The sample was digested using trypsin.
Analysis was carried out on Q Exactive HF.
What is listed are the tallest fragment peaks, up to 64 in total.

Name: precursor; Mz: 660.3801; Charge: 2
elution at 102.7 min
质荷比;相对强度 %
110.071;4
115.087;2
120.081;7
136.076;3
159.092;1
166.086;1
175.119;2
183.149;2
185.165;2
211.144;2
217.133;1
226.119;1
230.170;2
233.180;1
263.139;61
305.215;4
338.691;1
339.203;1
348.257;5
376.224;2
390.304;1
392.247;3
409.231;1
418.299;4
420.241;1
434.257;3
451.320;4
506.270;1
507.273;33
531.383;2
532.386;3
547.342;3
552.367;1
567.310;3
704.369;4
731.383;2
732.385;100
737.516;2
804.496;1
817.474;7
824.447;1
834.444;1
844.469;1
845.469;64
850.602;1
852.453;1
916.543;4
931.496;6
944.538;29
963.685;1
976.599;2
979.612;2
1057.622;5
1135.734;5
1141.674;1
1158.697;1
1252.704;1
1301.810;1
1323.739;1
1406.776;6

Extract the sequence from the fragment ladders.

Precursor at m/z 660.3801 and 2+, hence neutral mass 1318.746 Da.

The y-ion series, read from the C-terminus, with a start of 19.018 (water plus a proton):
y1 166.086: +147.068 = F
y2 263.139: +97.053 = P
y3 376.224: +113.085 = L/I
Step from the last y ion to MH+: 943.53 = a gap of unknown composition

b series | from N-terminus | start H+ (1.007):
b1 392.247: +391.240 = S with the terminal +304.21
b2 507.273: +115.026 = D
b 732.385: +225.112 = a mass that would fit P + Q
b 845.469: +113.084 = L/I
b 944.538: +99.069 = V
b 1057.622: +113.084 = L/I
From the final b ion to the whole peptide (MH+ minus water): 244.12 = a mass that would fit F + P, or L/I + M

So far the sequence reads [TMTpro]-SD<gap 225.112>LVLPF, with masses in place of the unread parts. Leu and Ile weigh the same, so both are written L.

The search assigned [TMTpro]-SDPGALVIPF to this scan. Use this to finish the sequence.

225.112 Da is PGA, whose residues add up to 225.111.
The peptide's calculated mass is 1318.746 Da.

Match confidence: 0.99
Annotation:
732.39  b5
845.47  b6
263.14  y2
507.27  b2
944.54  b7
120.08  immonium F
817.47  a6
1057.62  b8
305.22  whole tag
916.54  a7
392.25  b1
376.22  y3
211.14  internal-IP
183.15  internal-IP-CO
226.12  internal-PGA
166.09  y1
339.20  internal-PGAL